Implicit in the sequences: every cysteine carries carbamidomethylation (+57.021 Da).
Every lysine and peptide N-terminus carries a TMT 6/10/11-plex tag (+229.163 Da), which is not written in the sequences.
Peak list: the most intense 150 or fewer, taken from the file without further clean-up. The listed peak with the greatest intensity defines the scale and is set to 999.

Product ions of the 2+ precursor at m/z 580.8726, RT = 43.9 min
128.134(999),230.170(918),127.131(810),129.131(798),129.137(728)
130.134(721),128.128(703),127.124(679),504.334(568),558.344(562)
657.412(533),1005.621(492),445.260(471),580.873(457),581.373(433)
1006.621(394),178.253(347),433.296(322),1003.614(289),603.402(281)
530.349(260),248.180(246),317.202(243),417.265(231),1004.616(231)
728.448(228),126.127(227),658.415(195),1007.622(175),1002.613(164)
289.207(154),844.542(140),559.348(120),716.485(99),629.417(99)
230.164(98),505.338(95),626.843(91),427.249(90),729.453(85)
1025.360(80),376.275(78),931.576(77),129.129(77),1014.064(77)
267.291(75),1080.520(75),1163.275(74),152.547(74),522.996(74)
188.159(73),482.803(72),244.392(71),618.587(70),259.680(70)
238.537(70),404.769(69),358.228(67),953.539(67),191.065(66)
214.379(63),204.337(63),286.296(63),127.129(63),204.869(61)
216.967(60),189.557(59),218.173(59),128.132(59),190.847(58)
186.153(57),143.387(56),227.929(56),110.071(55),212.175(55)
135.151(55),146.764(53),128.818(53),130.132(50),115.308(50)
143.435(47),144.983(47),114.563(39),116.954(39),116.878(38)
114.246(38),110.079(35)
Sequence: SQLVAGK
Conf.: 0.99
Lower-ranked matches: n/a
Mass error: -2.1 ppm
Intensity explained: 71%
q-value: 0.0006
Precursor neutral mass: 1159.731 Da
Order not shown by the fragments: none
Peaks accounted for: tag reporter at 126.127, tag reporter at 127.124, tag reporter at 127.129, tag reporter at 127.131, tag reporter at 128.128, tag reporter at 128.132, tag reporter at 128.134, tag reporter at 129.129, tag reporter at 129.131, tag reporter at 129.137, tag reporter at 130.132, tag reporter at 130.134, intact tag at 230.170, a1+ at 289.207, b1+ at 317.202, y1+ at 376.275, a2+ at 417.265, b2-H2O+ at 427.249, y2+ at 433.296, b2+ at 445.260, y3+ at 504.334, y3+ isotope at 505.338, a3+ at 530.349, b3+ at 558.344, b3+ isotope at 559.348, precursor++ at 580.873, precursor++ isotope at 581.373, y4+ at 603.402, a4+ at 629.417, b4+ at 657.412, b4+ isotope at 658.415, y5+ at 716.485, b5+ at 728.448, b5+ isotope at 729.453, y6+ at 844.542

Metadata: Species in the dataset: Homo sapiens and Bos taurus. Experimental condition: material: eye lens; extract: tryptic peptides, high-pH reversed-phase fraction; fraction: 4. Digestion of the proteins employed trypsin. Fragmentation: HCD; instrument: Orbitrap Fusion Lumos.